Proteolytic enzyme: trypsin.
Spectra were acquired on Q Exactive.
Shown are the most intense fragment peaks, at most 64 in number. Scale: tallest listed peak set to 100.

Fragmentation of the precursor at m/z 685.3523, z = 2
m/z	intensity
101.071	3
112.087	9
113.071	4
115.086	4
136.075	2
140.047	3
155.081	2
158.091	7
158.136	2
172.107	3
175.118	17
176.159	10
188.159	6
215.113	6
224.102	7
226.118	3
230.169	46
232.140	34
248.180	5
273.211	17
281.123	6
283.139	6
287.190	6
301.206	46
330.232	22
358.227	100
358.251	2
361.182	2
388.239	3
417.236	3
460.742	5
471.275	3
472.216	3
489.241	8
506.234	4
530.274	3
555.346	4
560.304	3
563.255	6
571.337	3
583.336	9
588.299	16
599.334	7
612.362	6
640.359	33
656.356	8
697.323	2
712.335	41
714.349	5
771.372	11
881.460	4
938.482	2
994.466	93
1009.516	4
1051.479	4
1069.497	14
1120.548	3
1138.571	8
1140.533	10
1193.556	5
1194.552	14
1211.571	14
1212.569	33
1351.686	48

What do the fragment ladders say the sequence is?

At charge 2+, a precursor m/z of 685.3523 gives a neutral mass of 1368.690 Da.

y-ion series, C-terminus onward, starting at 19.018 (water plus a proton):
y1 175.118: +156.100 = R
y2 232.140: +57.022 = G
y3 361.182: +129.042 = E
y ion 489.241: +128.059 = a gap (could be Q, or A + G, in either order)
y ion 714.349: +225.108 = a gap (could be P + Q, in either order)
y ion 771.372: +57.023 = G
y ion 1069.497: +298.125 = an open gap
MH+ - last y ion: 300.20 = A with the terminal +229.16

b ladder, read from the N-terminal end, beginning with a proton (1.007):
b1 301.206: +300.199 = A with the terminal +229.16
b2 358.227: +57.021 = G
b3 471.275: +113.048 = P(+15.99)
b4 599.334: +128.059 = Q
b5 656.356: +57.022 = G
b7 881.460: +225.104 = a gap (could be P + Q, in either order)
b8 938.482: +57.022 = G
b9 1009.516: +71.034 = A
b10 1138.571: +129.055 = E
(MH+ - H2O) less the final b ion: 213.12 = a gap (could be G + R, or N + V, in either order)

Reading, N- to C-terminus: (tmt)-AGP(ox)QG<225.104>GAEGR (unresolved stretches are given as masses).

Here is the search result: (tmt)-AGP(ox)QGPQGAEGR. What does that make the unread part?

225.104: PQ, 225.111 by calculation
Peptide mass: 1368.695 Da (calculated).

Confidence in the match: 90%
Interpreted peaks:
175.118	y1
232.140	y2
361.182	y3
489.241	y5
714.349	y7
771.372	y8
1069.497	y11
301.206	b1
358.227	b2
471.275	b3
599.334	b4
656.356	b5
881.460	b7
938.482	b8
1009.516	b9
1138.571	b10
158.091	y1-NH3
215.113	y2-NH3
472.216	y5-NH3
697.323	y7-NH3
994.466	y10-H2O
1051.479	y11-H2O
1120.548	b10-H2O
273.211	a1
330.232	a2
571.337	a4
155.081	int. GP
226.118	int. PQ
283.139	int. QGP
101.071	Imm-Q
112.087	Imm-R-NH3
230.169	intact tag